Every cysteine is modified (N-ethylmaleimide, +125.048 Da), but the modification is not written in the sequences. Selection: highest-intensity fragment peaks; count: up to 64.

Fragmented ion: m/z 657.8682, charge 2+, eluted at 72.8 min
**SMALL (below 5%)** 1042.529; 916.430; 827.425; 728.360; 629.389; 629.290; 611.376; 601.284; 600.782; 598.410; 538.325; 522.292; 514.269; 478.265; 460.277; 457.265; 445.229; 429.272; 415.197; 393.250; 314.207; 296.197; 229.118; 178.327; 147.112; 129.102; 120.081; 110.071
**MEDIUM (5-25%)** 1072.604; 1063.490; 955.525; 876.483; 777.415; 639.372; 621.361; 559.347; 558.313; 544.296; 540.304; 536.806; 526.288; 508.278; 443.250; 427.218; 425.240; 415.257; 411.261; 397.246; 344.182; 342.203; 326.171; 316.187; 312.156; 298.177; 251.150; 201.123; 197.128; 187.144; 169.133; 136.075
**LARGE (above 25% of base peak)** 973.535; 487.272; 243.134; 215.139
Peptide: LEVPVW[+31.9898]VDVVK (fairly confident, 90%)
Formula: C62H99N13O18; Monoisotopic mass: 1313.7231 Da; Bond coverage: 7 of 10; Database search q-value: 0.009; Stretches of unproven order: L1-E2, D8-V10
Matched peaks: 129.102 = y1-H2O; 147.112 = y1; 169.133 = internal VP-CO; 197.128 = internal VP; 201.123 = internal EV-CO; 215.139 = a2; 229.118 = internal EV; 243.134 = b2; 296.197 = internal VPV; 314.207 = a3; 326.171 = internal EVP; 342.203 = b3; 415.197 = internal PVW[+31.9898]; 425.240 = internal EVPV; 443.250 = y4-NH3; 460.277 = y4; 478.265 = y8-H2O++; 487.272 = y8++; 514.269 = internal VPVW[+31.9898]; 536.806 = y9++; 538.325 = b5; 559.347 = y5; 629.290 = internal PVW[+31.9898]VD; 728.360 = internal PVW[+31.9898]VDV; 777.415 = y6; 876.483 = y7; 955.525 = y8-H2O; 973.535 = y8; 1072.604 = y9

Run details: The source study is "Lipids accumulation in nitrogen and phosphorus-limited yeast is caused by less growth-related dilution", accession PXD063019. Species listed for the study: Yarrowia lipolytica and Rhodotorula toruloides. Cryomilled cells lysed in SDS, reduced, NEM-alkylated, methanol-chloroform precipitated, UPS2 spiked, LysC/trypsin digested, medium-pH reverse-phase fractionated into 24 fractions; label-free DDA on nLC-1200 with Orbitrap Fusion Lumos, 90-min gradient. Conditions of this sample: strain: IFO0880; material: cells; method: label-free data-dependent acquisition, Orbitrap Fusion Lumos. Proteins were digested with trypsin. Fragmentation was carried out by HCD.